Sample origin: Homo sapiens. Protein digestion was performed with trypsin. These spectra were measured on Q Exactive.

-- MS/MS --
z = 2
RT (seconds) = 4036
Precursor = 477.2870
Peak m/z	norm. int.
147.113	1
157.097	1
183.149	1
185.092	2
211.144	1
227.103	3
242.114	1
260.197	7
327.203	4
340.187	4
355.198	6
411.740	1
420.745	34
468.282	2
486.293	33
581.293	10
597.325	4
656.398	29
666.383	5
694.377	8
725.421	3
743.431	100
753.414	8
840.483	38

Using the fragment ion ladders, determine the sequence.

Since the precursor at m/z 477.2870 has charge 2+, its neutral mass is 952.559 Da.

With water plus a proton (19.018) as the starting point, the y ladder from the C-terminus reads:
y1 147.113: +128.095 = K
y2 260.197: +113.084 = L/I
y4 486.293: +226.096 = a mass that would fit E + P
y6 656.398: +170.105 = a mass that would fit A + V, or G + L/I
y7 743.431: +87.033 = S
y8 840.483: +97.052 = P
Intact peptide (MH+) less the final y ion: 113.08 = L/I

We read the b series from the N-terminus, starting from a proton (1.007):
b2 211.144: +210.137 = a mass that would fit L/I + P
b4 355.198: +144.054 = a mass that would fit G + S
b5 468.282: +113.084 = L/I
b7 694.377: +226.095 = a mass that would fit E + P
From the last b ion to the whole peptide (MH+ - H2O): 241.18 = a mass that would fit K + L/I

From b 355.198, y 656.398 and the neutral mass: 57.02 = G

From these steps alone: LPSGL(226.095 Da)LK. Leu and Ile weigh the same, so both are written L.

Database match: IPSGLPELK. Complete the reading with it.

226.095 = PE (calculated 226.095)
Total: 952.559 Da calculated, 952.559 Da from the precursor.

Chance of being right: 0.99
Annotated peaks:
m/z 147.113: y1
m/z 260.197: y2
m/z 486.293: y4
m/z 656.398: y6
m/z 743.431: y7
m/z 840.483: y8
m/z 420.745: y8²⁺
m/z 211.144: b2
m/z 355.198: b4
m/z 468.282: b5
m/z 694.377: b7
m/z 725.421: y7-H2O
m/z 411.740: y8-H2O²⁺
m/z 183.149: a2
m/z 327.203: a4
m/z 666.383: a7
m/z 157.097: int PS-CO
m/z 185.092: int PS
m/z 227.103: int PE
m/z 242.114: int PSG
m/z 340.187: int LPE
m/z 581.293: int PSGLPE